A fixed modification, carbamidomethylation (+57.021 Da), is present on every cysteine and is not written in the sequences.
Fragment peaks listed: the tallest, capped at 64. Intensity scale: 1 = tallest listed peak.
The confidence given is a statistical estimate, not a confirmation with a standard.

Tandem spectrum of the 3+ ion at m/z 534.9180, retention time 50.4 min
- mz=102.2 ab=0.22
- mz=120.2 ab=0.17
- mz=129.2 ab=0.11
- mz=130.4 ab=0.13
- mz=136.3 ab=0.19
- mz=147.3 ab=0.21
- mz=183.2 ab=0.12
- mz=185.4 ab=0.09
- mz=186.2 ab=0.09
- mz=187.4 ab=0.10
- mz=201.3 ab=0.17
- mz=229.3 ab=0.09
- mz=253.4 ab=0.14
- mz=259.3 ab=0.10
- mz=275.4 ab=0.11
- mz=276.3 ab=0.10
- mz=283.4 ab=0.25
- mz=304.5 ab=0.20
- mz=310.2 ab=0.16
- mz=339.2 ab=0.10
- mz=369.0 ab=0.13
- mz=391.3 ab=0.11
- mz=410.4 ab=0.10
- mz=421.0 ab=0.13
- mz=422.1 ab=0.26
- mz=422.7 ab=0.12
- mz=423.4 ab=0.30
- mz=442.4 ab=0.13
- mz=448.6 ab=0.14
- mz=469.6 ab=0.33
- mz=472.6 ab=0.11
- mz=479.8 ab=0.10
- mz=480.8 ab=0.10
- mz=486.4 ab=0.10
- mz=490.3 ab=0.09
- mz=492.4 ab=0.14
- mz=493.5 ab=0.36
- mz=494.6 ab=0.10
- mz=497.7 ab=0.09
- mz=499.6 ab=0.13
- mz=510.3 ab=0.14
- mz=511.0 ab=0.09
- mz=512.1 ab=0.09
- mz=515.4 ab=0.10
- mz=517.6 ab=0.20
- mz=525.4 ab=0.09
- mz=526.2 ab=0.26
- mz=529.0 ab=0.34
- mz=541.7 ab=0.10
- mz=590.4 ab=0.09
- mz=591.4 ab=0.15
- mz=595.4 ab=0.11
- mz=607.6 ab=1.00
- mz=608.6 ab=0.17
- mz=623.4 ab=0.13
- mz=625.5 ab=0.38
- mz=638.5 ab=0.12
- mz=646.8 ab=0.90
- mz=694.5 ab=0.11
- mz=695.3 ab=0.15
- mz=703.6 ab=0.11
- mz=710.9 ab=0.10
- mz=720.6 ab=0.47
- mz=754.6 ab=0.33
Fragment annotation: y1 = 147.3, y2 = 275.4, y4 = 493.5, y5 = 607.6, y6 = 720.6, b3 = 310.2, b4 = 423.4, b5 = 510.3, b6 = 625.5, b7 = 754.6, b8^2+ = 442.4, y6-NH3 = 703.6, b5-H2O = 492.4, p-H2O^3+ = 529.0, imm F = 120.2, y4 M+1 = 494.6, y5 M+1 = 608.6
Best candidate: DHGLSDEELNAFQK
Match confidence: 0.99
Other contenders: none close
PTMs: none | Elemental formula: C68H103N19O26 | Species: Mus musculus | Observed mass: 1601.732 Da | Stretches of unproven order: D1-G3, A11-F12

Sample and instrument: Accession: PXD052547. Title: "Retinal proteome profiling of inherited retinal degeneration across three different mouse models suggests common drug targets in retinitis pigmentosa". The biological material was derived from Mus musculus. The sample: material: retina; genotype: RhoP23H/WT heterozygous; health: retinitis pigmentosa model (autosomal dominant). Proteins were digested with trypsin. Tandem mass spectra were obtained on Orbitrap Fusion Lumos by means of HCD fragmentation. Expect fragment mass errors of up to 0.5 m/z.